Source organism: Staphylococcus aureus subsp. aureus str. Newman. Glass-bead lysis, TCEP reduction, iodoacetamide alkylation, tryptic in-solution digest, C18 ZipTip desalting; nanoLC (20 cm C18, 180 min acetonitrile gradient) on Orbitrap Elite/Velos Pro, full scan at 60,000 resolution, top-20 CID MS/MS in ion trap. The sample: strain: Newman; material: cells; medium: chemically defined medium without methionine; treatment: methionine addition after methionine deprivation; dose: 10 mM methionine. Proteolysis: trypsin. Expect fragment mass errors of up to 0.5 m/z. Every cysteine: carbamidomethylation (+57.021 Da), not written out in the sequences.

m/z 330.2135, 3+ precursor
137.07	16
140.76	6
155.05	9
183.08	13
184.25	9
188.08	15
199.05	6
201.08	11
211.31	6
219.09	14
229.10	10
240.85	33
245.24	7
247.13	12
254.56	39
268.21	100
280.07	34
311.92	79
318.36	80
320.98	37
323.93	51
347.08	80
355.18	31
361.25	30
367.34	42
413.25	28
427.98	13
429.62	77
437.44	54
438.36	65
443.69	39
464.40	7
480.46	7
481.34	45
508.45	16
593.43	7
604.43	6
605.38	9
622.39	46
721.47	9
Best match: IR(+10)VENVLK(+8) (prob. 0.99)
Mods: a heavy SILAC label on R2 and a heavy SILAC label on K8
Calculated monoisotopic mass: 987.6196 Da
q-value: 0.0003
From protein: Putative ABC transporter ATP-binding protein SAV2684 (SAV2684, Q99QV7)
Organism: Staphylococcus aureus
Matched peaks: y1-H2O at 137.07; b2^2 at 140.76; y1 at 155.05; b4^2 at 254.56; y2 at 268.21; b5^2 at 311.92; y6^2 at 355.18; b6^2 or b3-H2O at 361.25; y3 at 367.34; y7^2 at 438.36; y4-NH3 at 464.40; y4 at 481.34; b4 at 508.45; y5-NH3 at 593.43; b5-H2O at 604.43; b5-NH3 at 605.38; b5 at 622.39; b6 at 721.47